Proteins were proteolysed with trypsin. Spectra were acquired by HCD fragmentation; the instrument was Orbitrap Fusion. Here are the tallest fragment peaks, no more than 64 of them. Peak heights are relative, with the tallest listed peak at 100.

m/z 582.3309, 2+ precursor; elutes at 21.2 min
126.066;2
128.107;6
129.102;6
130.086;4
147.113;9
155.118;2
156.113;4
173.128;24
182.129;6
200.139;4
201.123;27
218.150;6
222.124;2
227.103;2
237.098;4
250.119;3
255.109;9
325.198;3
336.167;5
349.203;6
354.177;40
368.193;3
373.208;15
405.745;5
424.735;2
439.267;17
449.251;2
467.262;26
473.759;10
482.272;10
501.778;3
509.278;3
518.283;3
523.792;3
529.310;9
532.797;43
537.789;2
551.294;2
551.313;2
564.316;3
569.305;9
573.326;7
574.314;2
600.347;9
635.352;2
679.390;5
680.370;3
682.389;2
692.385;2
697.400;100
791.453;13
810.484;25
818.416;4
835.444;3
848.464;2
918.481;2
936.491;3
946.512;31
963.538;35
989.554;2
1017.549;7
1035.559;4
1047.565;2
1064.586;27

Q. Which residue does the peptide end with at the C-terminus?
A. Lysine (K).

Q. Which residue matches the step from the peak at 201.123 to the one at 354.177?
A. The residue matching the gap of 153.054 is histidine (H) with oxidation, residue mass 153.054.

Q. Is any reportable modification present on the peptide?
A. Reportable modification: yes; oxidation on H3.

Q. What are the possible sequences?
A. VTH[Oxidation]LPARPEK, 0.90

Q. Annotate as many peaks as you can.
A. 129.102 -> y1-H2O | 130.086 -> y1-NH3 | 147.113 -> y1 | 173.128 -> a2 | 201.123 -> b2 | 227.103 -> int. PE | 237.098 -> int. TH[Oxidation]-H2O | 255.109 -> int. TH[Oxidation] | 325.198 -> int. PAR | 336.167 -> b3-H2O | 349.203 -> y6 2+ | 354.177 -> b3 | 368.193 -> int. TH[Oxidation]L | 373.208 -> y3 | 405.745 -> y7 2+ | 439.267 -> a4 | 449.251 -> b4-H2O | 467.262 -> b4 | 473.759 -> y8-NH3 2+ | 482.272 -> y8 2+ | 509.278 -> b9 2+ | 523.792 -> y9-H2O 2+ | 529.310 -> y4 | 532.797 -> y9 2+ | 551.294 -> int. PARPE | 564.316 -> b5 | 573.326 -> p-H2O 2+ | 600.347 -> y5 | 635.352 -> b6 | 679.390 -> y6-H2O | 680.370 -> y6-NH3 | 697.400 -> y6 | 791.453 -> b7 | 810.484 -> y7 | 946.512 -> y8-NH3 | 963.538 -> y8 | 989.554 -> a9 | 1017.549 -> b9 | 1047.565 -> y9-NH3 | 1064.586 -> y9

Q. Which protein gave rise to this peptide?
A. Aldehyde oxidoreductase (SMUL_2101, A0AA86AMD8, Sulfurospirillum multivorans), residues 891 to 900.

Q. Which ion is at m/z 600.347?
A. The ion y5 gives the peak at m/z 600.347; it corresponds to the last 5 residues (ARPEK), charge 1+.